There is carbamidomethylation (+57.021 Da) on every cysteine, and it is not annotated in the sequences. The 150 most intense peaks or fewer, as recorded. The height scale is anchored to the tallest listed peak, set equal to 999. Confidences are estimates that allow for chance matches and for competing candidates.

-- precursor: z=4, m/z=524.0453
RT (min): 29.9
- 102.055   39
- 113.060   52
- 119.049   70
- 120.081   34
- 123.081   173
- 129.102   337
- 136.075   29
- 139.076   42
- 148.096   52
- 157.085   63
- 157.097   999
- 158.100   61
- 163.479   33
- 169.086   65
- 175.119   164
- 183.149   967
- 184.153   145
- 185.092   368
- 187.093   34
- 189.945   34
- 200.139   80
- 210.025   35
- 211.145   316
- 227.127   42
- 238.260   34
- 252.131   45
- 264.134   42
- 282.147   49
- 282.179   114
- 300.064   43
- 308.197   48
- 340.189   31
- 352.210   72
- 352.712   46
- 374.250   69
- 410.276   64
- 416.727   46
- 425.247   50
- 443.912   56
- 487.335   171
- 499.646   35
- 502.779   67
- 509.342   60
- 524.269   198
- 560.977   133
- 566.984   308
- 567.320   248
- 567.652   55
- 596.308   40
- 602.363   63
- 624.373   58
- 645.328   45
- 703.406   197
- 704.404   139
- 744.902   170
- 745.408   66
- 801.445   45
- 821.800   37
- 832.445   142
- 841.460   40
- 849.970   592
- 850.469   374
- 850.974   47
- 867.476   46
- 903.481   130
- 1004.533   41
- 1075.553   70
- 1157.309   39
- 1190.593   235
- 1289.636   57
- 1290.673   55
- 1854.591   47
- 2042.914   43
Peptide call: SPPIPLAKVDATAETDLAKR
Chance of being right: 0.99
Modifications: none
Molecular formula: C92H157N25O30
Calculated mass: 2092.1528 Da
Error: -0.3 ppm
Backbone bonds with an ion: 16 of 19
Source protein: Protein disulfide-isomerase A4 (PDIA4, P13667)
Peaks accounted for:
102.055  immonium E
157.097  a2
158.100  a2 M+1
175.119  y1
183.149  int(PI-CO)
184.153  int(PI-CO) M+1
185.092  b2
200.139  int(AK)
211.145  int(PI)
264.134  b3-H2O
282.147  b3
282.179  int(PLA)
308.197  int(PPI)
352.210  y6^2
352.712  y6^2 M+1
374.250  y3
410.276  int(PLAK)
416.727  y7^2
487.335  y4
502.779  y9^2
509.342  int(PLAKV)
566.984  y16^3
567.320  y16^3 M+1
567.652  y16^3 M+2
602.363  y5
624.373  int(PLAKVD)
645.328  y12^2
703.406  y6
704.404  y6 M+1
744.902  y14^2
745.408  y14^2 M+1
801.445  y15^2
832.445  y7
841.460  y16-NH3^2
849.970  y16^2
850.469  y16^2 M+1
850.974  y16^2 M+2
903.481  y8
1004.533  y9
1075.553  y10
1190.593  y11

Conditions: Taxonomy: Homo sapiens. Experimental condition: material: ejaculated spermatozoa. For digestion, trypsin was used. Ions fragmented via HCD.